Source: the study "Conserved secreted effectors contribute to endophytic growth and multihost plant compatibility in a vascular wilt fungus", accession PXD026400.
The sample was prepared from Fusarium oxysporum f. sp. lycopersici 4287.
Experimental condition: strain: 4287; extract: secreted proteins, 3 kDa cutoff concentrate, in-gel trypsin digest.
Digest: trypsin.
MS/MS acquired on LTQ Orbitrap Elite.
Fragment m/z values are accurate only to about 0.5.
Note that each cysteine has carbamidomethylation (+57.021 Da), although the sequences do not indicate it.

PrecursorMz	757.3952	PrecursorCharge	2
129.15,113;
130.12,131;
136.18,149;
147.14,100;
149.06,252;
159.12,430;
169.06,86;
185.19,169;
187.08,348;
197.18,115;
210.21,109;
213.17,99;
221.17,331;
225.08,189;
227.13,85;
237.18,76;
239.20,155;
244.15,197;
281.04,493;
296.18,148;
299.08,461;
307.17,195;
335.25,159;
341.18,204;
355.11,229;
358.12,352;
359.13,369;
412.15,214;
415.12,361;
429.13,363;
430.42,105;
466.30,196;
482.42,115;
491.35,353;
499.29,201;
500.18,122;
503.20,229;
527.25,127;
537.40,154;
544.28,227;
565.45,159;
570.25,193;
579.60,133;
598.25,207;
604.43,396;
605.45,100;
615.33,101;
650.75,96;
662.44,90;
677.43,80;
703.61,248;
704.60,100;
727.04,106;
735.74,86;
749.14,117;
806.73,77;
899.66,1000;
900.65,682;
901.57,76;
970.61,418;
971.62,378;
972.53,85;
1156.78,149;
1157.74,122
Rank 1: DAGNWAPVVLGVGMK
ID confidence: 0.99
Modified residues: none
Mass error: -0.0 ppm
Share of listed intensity explained: 43%
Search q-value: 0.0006
From protein: Murein transglycosylase (FOXG_00030, A0A0J9WFM2)
Position in protein: 365-379
Organism: Fusarium oxysporum
Measured neutral mass: 1512.776 Da
Order not fixed by the main ion series: D1-A2, P7-V8, G11-V12, G13-M14
Ion assignments: {"y1-H2O": 129.15, "y1-NH3": 130.12, "y1": 147.14, "b2-H2O": 169.06, "b2": 187.08, "b3": 244.15, "y3": 335.25, "b4-NH3": 341.18, "b4": 358.12, "y5": 491.35, "b5-NH3": 527.25, "b5": 544.28, "b6-NH3": 598.25, "y6": 604.43, "y6+i": 605.45, "b6": 615.33, "y7": 703.61, "y7+i": 704.60, "y9": 899.66, "y9+i": 900.65, "y10": 970.61, "y11": 1156.78, "y11+i": 1157.74}